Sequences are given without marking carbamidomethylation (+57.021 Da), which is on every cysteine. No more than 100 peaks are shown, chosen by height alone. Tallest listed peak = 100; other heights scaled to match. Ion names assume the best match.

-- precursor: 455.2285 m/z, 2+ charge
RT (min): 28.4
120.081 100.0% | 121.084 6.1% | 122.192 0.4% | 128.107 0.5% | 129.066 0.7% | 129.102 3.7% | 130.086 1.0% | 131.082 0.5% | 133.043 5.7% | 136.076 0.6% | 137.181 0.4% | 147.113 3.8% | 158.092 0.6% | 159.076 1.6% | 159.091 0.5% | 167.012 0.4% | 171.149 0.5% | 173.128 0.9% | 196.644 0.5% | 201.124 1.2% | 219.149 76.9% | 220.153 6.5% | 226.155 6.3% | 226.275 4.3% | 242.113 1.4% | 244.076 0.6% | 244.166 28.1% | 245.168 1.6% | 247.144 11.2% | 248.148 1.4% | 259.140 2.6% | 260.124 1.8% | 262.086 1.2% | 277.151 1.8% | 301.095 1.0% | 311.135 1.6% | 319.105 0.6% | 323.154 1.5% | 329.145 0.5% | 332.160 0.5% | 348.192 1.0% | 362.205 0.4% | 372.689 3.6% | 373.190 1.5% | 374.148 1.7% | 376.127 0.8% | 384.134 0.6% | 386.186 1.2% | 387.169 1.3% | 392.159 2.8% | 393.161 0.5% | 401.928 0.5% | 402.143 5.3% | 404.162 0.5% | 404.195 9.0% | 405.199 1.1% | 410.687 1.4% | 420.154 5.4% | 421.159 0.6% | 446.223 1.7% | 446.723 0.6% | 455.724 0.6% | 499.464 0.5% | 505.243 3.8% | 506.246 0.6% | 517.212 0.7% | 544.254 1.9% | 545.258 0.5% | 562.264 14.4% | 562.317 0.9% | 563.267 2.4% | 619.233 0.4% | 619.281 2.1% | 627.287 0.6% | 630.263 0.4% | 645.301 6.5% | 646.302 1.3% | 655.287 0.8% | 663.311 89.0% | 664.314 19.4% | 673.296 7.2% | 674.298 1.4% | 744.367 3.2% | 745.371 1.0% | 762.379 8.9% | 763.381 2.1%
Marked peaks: Imm-F 120.081 | Imm-F iso1 121.084 | y1-H2O 129.102 | y1-NH3 130.086 | internal-TG-CO 131.082 | Imm-C(cam) 133.043 | y1 147.113 | internal-TG 159.076 | internal-VT-CO 173.128 | internal-VT 201.124 | a2 219.149 | a2 iso1 220.153 | y2-H2O 226.155 | internal-TGT-H2O 242.113 | internal-TC-H2O 244.076 | y2 244.166 | y2 iso1 245.168 | b2 247.144 | b2 iso1 248.148 | internal-TGT 260.124 | internal-TC 262.086 | internal-GTC-H2O 301.095 | internal-GTC 319.105 | y6-H2O++ 323.154 | y6++ 332.160 | b3 348.192 | y7-H2O++ 372.689 | y7-H2O++ iso1 373.190 | y3-H2O 386.186 | y3-NH3 387.169 | y3 404.195 | y3 iso1 405.199 | internal-TGTC 420.154 | internal-TGTC iso1 421.159 | p-H2O++ 446.223 | p-H2O++ iso1 446.723 | y4 505.243 | y4 iso1 506.246 | y5-H2O 544.254 | y5-H2O iso1 545.258 | y5 562.264 | y5 iso1 563.267 | y6-H2O 645.301 | y6-H2O iso1 646.302 | y6 663.311 | y6 iso1 664.314 | y7-H2O 744.367 | y7-H2O iso1 745.371 | y7 762.379 | y7 iso1 763.381
Likeliest peptide: FVTGTCPK
Confidence: 0.99
Modified residues: only the fixed ones | Monoisotopic mass: 908.4426 Da | Mass error: -0.2 ppm | Explained intensity: 91% | Cleavages seen: 7 of 7 | From protein: methionine--tRNA ligase (CHLRE_02g087950v5, A0A2K3E124) | Order not shown by the fragments: none

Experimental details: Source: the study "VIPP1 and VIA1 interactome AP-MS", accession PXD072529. The study's record names Synechocystis sp. PCC 6803 and Chlamydomonas reinhardtii. Conditions of this sample: extract: co-immunoprecipitation eluate, in-gel trypsin digest. The proteins underwent trypsin digestion. Fragmentation method: HCD.